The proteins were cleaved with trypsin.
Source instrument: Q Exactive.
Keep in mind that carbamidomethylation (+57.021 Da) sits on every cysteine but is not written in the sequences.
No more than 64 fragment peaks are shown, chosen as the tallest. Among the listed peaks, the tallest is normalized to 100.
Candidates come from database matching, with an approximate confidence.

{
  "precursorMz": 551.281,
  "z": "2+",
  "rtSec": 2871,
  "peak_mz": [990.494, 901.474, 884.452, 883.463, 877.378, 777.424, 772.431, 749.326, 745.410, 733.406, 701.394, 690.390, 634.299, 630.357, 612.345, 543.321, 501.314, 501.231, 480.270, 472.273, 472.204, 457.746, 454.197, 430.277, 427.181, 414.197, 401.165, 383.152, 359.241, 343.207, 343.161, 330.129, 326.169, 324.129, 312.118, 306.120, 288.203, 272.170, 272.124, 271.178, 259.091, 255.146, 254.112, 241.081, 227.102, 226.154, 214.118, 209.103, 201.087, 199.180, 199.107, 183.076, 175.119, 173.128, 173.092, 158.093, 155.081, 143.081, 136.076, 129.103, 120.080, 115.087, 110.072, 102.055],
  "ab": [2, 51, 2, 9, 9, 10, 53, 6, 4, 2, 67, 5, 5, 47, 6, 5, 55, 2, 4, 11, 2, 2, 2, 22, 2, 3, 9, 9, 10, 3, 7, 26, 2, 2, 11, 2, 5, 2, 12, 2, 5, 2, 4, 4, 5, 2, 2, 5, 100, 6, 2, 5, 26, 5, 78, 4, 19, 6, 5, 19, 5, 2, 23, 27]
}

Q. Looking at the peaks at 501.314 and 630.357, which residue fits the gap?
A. The distance between the peaks is 129.043, which fits the residue mass of glutamate (E), 129.043.

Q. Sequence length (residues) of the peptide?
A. 11 amino acid residues.

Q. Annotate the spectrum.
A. y1 (175.119), y2 (288.203), y3 (359.241), y4 (430.277), y5 (501.314), y6 (630.357), y7 (701.394), y8 (772.431), y9 (901.474), b2 (201.087), b3 (330.129), b4 (401.165), b5 (472.204), y1-NH3 (158.093), y2-NH3 (271.178), y6-H2O (612.345), y9-H2O (883.463), y9-NH3 (884.452), b2-H2O (183.076), b3-H2O (312.118), b4-H2O (383.152), b5-H2O (454.197), a2 (173.092), int(AA-CO) (115.087), int(AA) (143.081), int(AAA) (214.118), int(EE-H2O) (241.081), int(EAA-H2O) (254.112), int(EE) (259.091), int(EAA) (272.124), int(AAEA) (343.161), E immonium (102.055)

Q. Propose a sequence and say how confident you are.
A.
1) AEEAAEAAALR, 99%

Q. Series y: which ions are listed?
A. y1, y2, y3, y4, y5, y6, y7, y8 and y9.

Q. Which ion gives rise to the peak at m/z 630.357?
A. The m/z 630.357 peak is y6, meaning the last 6 residues (EAAALR), charge 1+.

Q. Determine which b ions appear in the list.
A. b2, b3, b4 and b5.

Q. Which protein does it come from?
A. Uncharacterized protein (SHCRBa_184_K13_R_80, A0A059Q280, Saccharum hybrid), residues 45 to 55.